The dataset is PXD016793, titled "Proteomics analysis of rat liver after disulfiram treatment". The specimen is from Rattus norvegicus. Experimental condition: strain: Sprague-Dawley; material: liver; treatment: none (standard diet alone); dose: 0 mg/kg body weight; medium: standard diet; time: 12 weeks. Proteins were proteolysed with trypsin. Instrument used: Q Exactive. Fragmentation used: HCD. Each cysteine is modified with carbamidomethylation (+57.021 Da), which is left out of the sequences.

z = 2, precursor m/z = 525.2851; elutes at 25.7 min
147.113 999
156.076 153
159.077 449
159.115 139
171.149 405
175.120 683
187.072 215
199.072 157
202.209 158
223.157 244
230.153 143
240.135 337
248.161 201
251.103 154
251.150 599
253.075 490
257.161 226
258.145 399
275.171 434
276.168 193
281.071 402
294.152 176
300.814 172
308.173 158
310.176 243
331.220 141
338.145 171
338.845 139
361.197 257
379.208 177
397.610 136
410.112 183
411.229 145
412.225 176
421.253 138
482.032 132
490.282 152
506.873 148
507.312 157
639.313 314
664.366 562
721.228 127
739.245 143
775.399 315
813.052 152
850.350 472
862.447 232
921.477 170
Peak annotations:
- 147.113: y(1)
- 248.161: y(2)
- 411.229: y(3)
- 664.366: y(6)
- 921.477: y(8)
- 258.145: b(2)
- 775.399: y(7)-NH3
- 240.135: b(2)-H2O
- 230.153: a(2)
Peptide candidates:
* KEQPGVYTK - very high
Precursor mass error: +0.3 ppm; Intensity explained: 26%; Cleavages seen: 6 of 8; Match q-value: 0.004; Source protein: Plasma kallikrein (Klkb1, P14272); Location: 605-613